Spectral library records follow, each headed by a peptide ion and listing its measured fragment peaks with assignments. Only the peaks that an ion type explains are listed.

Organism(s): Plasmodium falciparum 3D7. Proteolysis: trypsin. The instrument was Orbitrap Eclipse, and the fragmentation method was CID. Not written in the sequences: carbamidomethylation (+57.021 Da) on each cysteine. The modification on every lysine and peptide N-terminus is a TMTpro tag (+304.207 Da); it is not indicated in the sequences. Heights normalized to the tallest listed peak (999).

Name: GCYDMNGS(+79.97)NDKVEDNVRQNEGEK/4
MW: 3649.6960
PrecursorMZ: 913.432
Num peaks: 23
305.214 69 tag ion
451.321 211 y1
637.385 255 y3
680.861 77 y9-NH3 2+
689.375 999 y9 2+
718.400 667 y13 3+
746.888 162 y10 2+
794.756 221 y15 3+
800.358 924 b4
811.411 118 y11 2+
811.910 157 y11 2+ isotope
860.942 122 y12 2+
951.128 148 y19 3+
951.460 281 y19 3+ isotope
1030.994 90 b13-H3PO4 2+
1045.441 134 b6
1068.586 140 y13-NH3 2+
1079.984 147 b13 2+
1088.503 419 b14-H3PO4 2+
1137.502 183 b14 2+
1171.484 171 b8-H3PO4
1400.555 240 b10-H3PO4
1498.542 89 b10
Estimated probability: 0.99